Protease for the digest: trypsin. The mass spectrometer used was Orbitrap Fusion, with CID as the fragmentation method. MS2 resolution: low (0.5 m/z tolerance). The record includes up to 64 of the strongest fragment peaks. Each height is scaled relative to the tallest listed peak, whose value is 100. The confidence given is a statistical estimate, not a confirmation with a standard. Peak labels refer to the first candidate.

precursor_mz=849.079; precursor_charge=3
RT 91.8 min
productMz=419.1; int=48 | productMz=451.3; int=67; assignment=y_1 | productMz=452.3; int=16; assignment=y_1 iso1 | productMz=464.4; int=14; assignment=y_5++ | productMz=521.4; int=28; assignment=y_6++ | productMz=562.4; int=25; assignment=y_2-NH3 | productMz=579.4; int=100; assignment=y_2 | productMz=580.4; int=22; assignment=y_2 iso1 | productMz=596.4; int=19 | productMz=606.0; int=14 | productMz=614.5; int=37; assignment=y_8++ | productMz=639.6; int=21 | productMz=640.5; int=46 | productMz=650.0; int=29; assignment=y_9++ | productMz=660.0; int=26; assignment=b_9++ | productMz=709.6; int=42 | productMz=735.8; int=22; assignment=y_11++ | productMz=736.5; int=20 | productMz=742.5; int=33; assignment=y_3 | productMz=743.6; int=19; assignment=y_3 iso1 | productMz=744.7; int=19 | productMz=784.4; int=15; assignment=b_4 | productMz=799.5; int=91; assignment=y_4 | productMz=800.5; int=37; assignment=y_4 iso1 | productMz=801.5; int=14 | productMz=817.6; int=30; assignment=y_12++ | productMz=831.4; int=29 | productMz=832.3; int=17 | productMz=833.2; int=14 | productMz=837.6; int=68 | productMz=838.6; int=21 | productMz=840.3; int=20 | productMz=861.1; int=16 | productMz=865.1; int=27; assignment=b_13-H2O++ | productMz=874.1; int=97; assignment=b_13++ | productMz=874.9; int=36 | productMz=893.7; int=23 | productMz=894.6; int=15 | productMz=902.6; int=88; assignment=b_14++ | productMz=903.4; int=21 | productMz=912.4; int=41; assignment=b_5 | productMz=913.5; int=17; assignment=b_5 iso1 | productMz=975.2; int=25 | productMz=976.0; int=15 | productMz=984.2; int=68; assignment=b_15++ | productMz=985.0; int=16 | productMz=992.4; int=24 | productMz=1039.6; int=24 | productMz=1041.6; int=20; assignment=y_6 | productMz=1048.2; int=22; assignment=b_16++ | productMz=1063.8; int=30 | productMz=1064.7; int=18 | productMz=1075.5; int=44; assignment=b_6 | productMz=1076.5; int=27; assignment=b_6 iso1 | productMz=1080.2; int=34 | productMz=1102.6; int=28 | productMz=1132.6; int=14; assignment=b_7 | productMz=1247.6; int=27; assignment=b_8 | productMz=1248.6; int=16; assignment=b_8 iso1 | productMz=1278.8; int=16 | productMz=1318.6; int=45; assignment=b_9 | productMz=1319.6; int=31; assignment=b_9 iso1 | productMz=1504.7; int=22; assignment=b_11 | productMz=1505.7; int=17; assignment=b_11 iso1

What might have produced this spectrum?
(tmtpro)-SNYDQYGDAGENQGYQK(tmtpro)
P(correct): 99%

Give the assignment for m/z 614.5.
The peak at m/z 614.5 is the ion y_8++, which here means the last 8 residues (GENQGYQK), charge 2+.

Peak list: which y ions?
y1, y2, y3, y4, y5, y6, y8, y9, y11 and y12.